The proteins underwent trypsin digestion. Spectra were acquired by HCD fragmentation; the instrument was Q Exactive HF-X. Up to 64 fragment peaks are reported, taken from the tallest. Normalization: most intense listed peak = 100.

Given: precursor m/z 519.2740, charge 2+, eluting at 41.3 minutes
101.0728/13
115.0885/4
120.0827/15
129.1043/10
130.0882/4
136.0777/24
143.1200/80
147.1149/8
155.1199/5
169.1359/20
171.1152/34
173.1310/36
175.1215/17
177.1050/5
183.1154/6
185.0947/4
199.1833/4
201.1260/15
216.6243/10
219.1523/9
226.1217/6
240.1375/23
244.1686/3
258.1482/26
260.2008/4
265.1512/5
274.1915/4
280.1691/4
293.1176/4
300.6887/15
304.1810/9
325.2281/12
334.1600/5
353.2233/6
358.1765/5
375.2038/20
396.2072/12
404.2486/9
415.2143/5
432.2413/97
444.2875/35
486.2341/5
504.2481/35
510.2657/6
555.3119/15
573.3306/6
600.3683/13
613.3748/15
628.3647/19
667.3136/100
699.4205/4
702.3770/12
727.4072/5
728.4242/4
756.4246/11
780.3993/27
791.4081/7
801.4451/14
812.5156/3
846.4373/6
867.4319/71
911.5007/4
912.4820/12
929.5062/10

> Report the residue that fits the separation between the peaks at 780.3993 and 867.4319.
Delta = 87.0326; match: serine (S) (residue mass 87.0320).

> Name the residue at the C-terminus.
Arginine, symbol R.

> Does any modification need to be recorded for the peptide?
None.

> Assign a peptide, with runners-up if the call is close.
#1 GLSLYEAER, 0.99

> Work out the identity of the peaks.
136.0777 imm(Y); 143.1200 a2+; 171.1152 b2+; 173.1310 int LS-CO; 175.1215 y1+; 183.1154 int LS-H2O; 201.1260 int LS; 240.1375 b3-H2O+; 258.1482 b3+; 293.1176 int YE; 334.1600 y5++; 353.2233 b4-H2O+; 358.1765 y3-NH3+; 375.2038 y3+; 486.2341 y4-H2O+; 504.2481 y4+; 510.2657 prec-H2O++; 667.3136 y5+; 780.3993 y6+; 867.4319 y7+
Probable co-eluting peptide: RFQPVQVEEPSIK (3+), giving 147.1149 y1+; 260.2008 y2+; 304.1810 b2+; 432.2413 b3+; 444.2875 y4+; 573.3306 y5+; 628.3647 b5+; 702.3770 y6+; 756.4246 b6+; 801.4451 y7+; 929.5062 y8+